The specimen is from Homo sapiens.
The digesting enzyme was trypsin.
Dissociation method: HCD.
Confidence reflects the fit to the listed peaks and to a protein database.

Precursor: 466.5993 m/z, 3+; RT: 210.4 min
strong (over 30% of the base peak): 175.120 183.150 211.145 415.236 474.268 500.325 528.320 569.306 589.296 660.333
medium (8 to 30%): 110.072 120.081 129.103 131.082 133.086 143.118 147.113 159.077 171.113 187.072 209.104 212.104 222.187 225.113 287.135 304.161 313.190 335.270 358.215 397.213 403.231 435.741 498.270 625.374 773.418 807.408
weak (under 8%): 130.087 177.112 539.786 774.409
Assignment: PIFGIPLADAVER (confidence 99%)
Modified residues: none; Mass error: +3.3 ppm; Intensity explained: 76%; Bond coverage: 11 of 12
Explained peaks:
ion	m/z
y(1) +R	175.120
y(2) +E	304.161
y(3) +V	403.231
y(4) +A	474.268
y(5) +D	589.296
y(6) +A	660.333
y(7) +L	773.418
y(8)++ +P	435.741
b(2) +PI	211.145
b(3) +F	358.215
b(4) +G	415.236
b(5) +I	528.320
b(6) +P	625.374
y(2)-NH3	287.135
a(2)	183.150
a(5)	500.325
internal GI-CO	143.118
internal AD-CO	159.077
internal GI	171.113
internal AD	187.072
imm(F)	120.081